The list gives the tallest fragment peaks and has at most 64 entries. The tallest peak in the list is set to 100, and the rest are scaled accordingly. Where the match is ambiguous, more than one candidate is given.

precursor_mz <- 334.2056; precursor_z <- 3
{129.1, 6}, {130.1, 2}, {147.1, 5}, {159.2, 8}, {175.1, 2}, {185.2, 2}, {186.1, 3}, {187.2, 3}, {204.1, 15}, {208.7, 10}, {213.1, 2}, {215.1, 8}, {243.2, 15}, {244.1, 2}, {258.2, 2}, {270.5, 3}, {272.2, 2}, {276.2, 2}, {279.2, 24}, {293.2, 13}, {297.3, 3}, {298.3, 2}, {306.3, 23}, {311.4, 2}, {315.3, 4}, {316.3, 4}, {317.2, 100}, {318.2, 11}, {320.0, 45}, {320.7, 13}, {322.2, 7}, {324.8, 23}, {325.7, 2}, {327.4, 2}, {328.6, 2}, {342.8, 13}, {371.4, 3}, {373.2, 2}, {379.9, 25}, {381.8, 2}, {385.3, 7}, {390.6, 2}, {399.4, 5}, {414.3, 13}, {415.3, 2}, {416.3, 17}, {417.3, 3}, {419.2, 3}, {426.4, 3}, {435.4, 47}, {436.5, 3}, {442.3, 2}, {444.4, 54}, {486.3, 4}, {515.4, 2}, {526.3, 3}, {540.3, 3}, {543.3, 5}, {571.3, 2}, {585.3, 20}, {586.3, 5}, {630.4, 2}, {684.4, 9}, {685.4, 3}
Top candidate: IEKDVVIGK
Posterior probability: 0.99
Mods: none | Intensity explained: 59% | Protein match: Glutamate synthase (NADPH/NADH) small chain (SAMN02745229_00054, A0A1M5PPK3) | Species: Butyrivibrio fibrisolvens | Order taken from the database: none
Annotated peaks: 129.1 y1-H2O; 147.1 y1; 204.1 y2; 208.7 y4++; 215.1 a2; 243.2 b2; 293.2 b5++; 317.2 y3; 342.8 b6++; 379.9 y7++; 416.3 y4; 417.3 y4 13C; 435.4 y8-H2O++; 444.4 y8++; 486.3 b4; 515.4 y5; 585.3 b5; 586.3 b5 13C; 630.4 y6; 684.4 b6; 685.4 b6 13C

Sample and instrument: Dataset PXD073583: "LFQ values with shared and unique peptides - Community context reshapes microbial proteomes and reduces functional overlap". Cell pellets sonicated, proteins separated by SDS-PAGE with in-gel digestion, or S-Trap plus basic pH reversed-phase fractionation for pairwise pellets; supernatants enriched with StrataClean beads then gel. C18 nanoLC, CID data-dependent MS/MS on LTQ Orbitrap, Velos Pro or Elite. Protease for the digest: trypsin. These are CID spectra. Low-resolution MS/MS; allow 0.5 m/z on fragment masses.